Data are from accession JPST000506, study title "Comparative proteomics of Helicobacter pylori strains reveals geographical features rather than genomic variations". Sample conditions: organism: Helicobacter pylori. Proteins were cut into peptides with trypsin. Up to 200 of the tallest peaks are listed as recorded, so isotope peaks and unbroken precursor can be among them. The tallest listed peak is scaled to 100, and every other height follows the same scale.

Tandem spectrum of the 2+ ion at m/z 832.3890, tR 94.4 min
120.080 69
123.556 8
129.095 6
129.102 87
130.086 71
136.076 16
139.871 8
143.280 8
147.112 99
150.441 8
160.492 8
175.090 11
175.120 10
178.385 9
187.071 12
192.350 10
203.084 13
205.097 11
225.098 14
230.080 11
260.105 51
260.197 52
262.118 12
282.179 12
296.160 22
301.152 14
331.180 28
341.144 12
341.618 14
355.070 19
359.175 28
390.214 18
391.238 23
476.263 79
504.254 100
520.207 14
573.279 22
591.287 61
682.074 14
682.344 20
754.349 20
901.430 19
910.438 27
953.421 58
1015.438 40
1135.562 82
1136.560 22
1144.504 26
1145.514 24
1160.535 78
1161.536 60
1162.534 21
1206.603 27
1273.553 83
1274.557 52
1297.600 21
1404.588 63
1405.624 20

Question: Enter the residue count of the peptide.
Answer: The peptide is 14 residues long.

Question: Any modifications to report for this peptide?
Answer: Yes (cyclisation to pyroglutamate on the N-terminus).

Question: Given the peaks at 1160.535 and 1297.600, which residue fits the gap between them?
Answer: Gap of 137.065 observed, consistent with residue mass 137.059 for histidine (H).

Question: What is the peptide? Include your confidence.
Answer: [-17.0265]-QIAAHSYFNEEMIK
Probability: 90%

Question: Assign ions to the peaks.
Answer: 120.080 [immonium F] | 129.102 [y1-H2O] | 130.086 [y1-NH3] | 136.076 [immonium Y] | 147.112 [y1] | 225.098 [int(HS)] | 260.197 [y2] | 262.118 [int(FN)] | 296.160 [b3] | 391.238 [y3] | 476.263 [a5] | 504.254 [b5] | 520.207 [int(FNEE)] | 573.279 [b6-H2O] | 591.287 [b6] | 754.349 [b7] | 901.430 [b8] | 910.438 [y7] | 1144.504 [b10] | 1145.514 [b10 13C] | 1160.535 [y9] | 1161.536 [y9 13C] | 1162.534 [y9 13C2] | 1273.553 [b11] | 1274.557 [b11 13C] | 1297.600 [y10] | 1404.588 [b12]

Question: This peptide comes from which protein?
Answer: Oxygen-insensitive NADPH nitroreductase (rdxA, O25608, Helicobacter pylori), residues 65 to 78.

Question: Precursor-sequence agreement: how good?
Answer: The mass error is -4.7 ppm, as the calculated m/z is 832.3929.

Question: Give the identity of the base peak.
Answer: m/z 504.254 corresponds to b5, i.e. the first 5 residues (QIAAH), charge 1+.